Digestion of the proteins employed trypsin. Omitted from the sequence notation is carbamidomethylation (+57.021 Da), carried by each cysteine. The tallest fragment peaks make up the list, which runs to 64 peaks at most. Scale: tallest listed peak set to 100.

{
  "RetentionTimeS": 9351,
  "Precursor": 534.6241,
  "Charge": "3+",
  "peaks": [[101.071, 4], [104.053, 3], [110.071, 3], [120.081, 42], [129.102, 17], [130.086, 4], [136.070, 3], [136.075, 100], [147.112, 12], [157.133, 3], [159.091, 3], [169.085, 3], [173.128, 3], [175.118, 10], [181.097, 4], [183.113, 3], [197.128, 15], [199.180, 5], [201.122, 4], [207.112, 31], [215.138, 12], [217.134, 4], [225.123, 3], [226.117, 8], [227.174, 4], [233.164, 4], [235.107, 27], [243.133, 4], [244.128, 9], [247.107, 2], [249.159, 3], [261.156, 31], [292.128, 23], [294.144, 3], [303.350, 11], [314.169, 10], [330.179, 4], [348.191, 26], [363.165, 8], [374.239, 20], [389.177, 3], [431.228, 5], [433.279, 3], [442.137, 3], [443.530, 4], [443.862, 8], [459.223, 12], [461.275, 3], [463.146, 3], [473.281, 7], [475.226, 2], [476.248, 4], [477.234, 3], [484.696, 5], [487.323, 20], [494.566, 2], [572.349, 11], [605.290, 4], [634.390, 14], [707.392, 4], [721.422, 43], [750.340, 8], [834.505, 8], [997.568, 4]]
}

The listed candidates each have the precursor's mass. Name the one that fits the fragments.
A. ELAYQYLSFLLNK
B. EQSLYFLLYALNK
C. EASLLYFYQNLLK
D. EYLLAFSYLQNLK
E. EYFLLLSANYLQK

A: ELAYQYLSFLLNK.

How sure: very high
Fragment ions: 101.071 imm Q, 120.081 imm F, 129.102 y(1)-H2O, 130.086 y(1)-NH3, 136.075 imm Y, 147.112 y(1), 173.128 LS-CO internal, 183.113 LS-H2O internal, 199.180 LL-CO internal, 201.122 LS internal, 207.112 AY-CO internal, 215.138 a(2), 225.123 b(2)-H2O, 227.174 LL internal, 235.107 AY internal, 243.133 b(2), 244.128 y(2)-NH3, 261.156 y(2), 292.128 YQ internal, 314.169 b(3), 348.191 LAY internal, 363.165 AYQ internal, 374.239 y(3), 459.223 b(4)-H2O, 461.275 LSFL internal, 476.248 LAYQ internal, 477.234 b(4), 487.323 y(4), 605.290 b(5), 634.390 y(5), 721.422 y(6), 750.340 b(6)-H2O, 834.505 y(7), 997.568 y(8)